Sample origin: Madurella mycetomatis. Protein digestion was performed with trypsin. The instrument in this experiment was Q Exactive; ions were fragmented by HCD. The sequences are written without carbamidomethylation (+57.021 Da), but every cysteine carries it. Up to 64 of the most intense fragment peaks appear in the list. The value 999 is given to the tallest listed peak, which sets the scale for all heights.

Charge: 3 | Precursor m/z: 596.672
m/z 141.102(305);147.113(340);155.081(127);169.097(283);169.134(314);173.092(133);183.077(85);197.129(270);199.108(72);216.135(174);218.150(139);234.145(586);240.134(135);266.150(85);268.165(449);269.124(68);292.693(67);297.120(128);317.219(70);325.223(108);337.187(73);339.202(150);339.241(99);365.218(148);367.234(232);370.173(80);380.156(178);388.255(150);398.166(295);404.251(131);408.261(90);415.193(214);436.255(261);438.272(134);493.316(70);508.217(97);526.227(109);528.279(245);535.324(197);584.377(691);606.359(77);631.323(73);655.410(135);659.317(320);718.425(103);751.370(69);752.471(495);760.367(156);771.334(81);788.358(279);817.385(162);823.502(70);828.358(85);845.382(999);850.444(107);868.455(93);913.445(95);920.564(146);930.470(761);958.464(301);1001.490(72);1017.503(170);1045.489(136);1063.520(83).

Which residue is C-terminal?
K (lysine).

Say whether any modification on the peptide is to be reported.
Negative.

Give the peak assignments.
y6	584.38
y8	752.47
int. VPA	268.17
y1	147.11
b4-H2O	398.17
int. PAPVA	436.26
int. PVAV	367.23
int. ANTQ	415.19
int. PAPVAV	535.32
y4	388.26
int. APVA	339.20
int. PVPA	365.22
y10	920.56
y2	218.15
int. APA	240.13
y7	655.41
int. PVAVA	438.27
a2	173.09
b3-H2O	297.12
b5-H2O	526.23
int. KPV	325.22
b8-H2O	850.44
b8	868.46
int. PAP	266.15
b2-H2O	183.08
int. PAPA	337.19
y3	317.22
y9	823.50
b7-H2O	751.37
y6 2+	292.69

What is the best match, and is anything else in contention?
1. EANTQKPVPAPAPVAVAK 99%

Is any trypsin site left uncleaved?
The peptide contains none.